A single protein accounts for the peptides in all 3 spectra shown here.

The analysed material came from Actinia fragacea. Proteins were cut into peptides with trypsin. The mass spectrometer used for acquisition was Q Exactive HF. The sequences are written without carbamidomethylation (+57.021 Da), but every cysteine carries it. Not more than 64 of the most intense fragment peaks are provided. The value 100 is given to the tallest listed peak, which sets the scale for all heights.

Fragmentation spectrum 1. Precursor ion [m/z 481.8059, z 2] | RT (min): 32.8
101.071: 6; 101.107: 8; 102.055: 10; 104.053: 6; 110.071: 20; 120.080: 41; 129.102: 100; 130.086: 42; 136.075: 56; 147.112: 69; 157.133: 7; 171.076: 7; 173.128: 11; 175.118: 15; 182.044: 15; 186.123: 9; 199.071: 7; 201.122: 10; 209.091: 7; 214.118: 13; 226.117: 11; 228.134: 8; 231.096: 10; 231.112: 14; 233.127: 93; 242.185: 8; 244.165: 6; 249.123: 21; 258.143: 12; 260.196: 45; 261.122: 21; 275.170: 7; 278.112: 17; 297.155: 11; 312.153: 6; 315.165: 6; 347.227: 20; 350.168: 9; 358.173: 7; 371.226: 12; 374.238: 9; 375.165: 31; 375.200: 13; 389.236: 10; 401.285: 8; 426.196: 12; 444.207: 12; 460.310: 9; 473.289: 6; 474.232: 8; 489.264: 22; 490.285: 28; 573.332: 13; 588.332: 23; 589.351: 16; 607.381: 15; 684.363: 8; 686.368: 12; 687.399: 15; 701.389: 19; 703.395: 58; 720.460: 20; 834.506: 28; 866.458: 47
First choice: KNLFISLK (0.99)
Fragment assignments:
- a1, 101.107
- imm(F), 120.080
- y1-H2O, 129.102
- y1-NH3, 130.086
- y1, 147.112
- b2-NH3, 226.117
- y2-H2O, 242.185
- y2, 260.196
- y3, 347.227
- internal NLF, 375.200
- y4, 460.310
- prec-NH3(2+), 473.289
- y5, 607.381
- y6, 720.460
- y7, 834.506

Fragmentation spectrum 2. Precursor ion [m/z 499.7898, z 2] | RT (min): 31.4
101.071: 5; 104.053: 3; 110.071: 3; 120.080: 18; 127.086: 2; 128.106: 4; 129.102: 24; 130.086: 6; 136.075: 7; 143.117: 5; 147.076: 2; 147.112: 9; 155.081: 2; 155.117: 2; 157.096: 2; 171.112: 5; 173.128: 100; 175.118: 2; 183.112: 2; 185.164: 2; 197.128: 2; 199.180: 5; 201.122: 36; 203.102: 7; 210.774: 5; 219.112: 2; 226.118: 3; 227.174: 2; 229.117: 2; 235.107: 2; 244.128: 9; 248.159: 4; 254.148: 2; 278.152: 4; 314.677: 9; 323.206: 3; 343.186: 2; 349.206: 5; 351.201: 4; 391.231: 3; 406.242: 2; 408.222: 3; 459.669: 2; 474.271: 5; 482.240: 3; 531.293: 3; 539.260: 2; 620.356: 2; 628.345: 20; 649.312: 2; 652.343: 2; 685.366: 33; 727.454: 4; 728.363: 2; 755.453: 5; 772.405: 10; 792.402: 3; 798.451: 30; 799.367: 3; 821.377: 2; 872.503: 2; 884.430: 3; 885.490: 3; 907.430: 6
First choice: TVIGPGPVMK (0.99)
Fragment assignments:
- imm(M), 104.053
- internal GP-CO, 127.086
- y1-H2O, 129.102
- y1-NH3, 130.086
- internal IG-CO, 143.117
- y1, 147.112
- internal GP, 155.081
- internal IG, 171.112
- a2, 173.128
- b2-H2O, 183.112
- internal PV, 197.128
- b2, 201.122
- internal GPV, 254.148
- y2, 278.152
- y6(2+), 314.677
- y7(2+), 343.186
- internal PGPV, 351.201
- y4, 474.271
- internal PGPVM, 482.240
- y5, 531.293
- y6, 628.345
- y7, 685.366
- y8, 798.451

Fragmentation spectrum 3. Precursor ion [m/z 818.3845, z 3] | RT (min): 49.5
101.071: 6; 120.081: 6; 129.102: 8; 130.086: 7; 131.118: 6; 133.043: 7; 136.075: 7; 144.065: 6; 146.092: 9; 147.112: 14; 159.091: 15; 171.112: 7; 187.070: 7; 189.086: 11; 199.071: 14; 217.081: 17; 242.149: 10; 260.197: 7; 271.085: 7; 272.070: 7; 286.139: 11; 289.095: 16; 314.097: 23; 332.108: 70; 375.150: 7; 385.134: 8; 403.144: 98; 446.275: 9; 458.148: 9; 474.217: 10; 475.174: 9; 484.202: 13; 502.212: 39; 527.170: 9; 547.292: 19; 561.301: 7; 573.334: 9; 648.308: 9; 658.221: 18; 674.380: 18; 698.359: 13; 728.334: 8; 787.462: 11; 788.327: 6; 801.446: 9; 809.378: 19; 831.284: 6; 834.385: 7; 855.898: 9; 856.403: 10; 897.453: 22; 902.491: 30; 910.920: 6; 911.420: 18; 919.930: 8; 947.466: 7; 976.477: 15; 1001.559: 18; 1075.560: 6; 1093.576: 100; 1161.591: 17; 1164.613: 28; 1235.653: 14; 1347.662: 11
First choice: DTDAVLQCNSNAAPVAQHDWLK (0.90)
Fragment assignments:
- imm(Q), 101.071
- y1-H2O, 129.102
- y1-NH3, 130.086
- imm(C(cam)), 133.043
- y1, 147.112
- imm(W), 159.091
- internal AV, 171.112
- internal DA, 187.070
- a2, 189.086
- b2-H2O, 199.071
- b2, 217.081
- internal LQ, 242.149
- y2, 260.197
- internal DAV, 286.139
- internal QC, 289.095
- b3-H2O, 314.097
- b3, 332.108
- a4, 375.150
- b4-H2O, 385.134
- b4, 403.144
- y3, 446.275
- a5, 474.217
- b5-H2O, 484.202
- b5, 502.212
- y9(2+), 547.292
- y4, 561.301
- internal PVAQHD, 648.308
- y5, 698.359
- y15(2+), 855.898
- y15(2+) isotope, 856.403
- y7, 897.453
- y16-H2O(2+), 910.920
- y16-NH3(2+), 911.420
- y16(2+), 919.930
- y17(2+), 976.477
- y9-H2O, 1075.560
- y9, 1093.576
- y10, 1164.613
- y11, 1235.653

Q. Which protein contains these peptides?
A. Fibronectin type III domain-containing protein-like (LOC116286544, A0A6P8GZP3, Actinia tenebrosa).

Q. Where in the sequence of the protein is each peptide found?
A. DTDAVLQCNSNAAPVAQHDWLK (456-477), KNLFISLK (540-547), TVIGPGPVMK (1030-1039).

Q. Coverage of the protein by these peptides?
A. 40 of its 1283 residues (3%).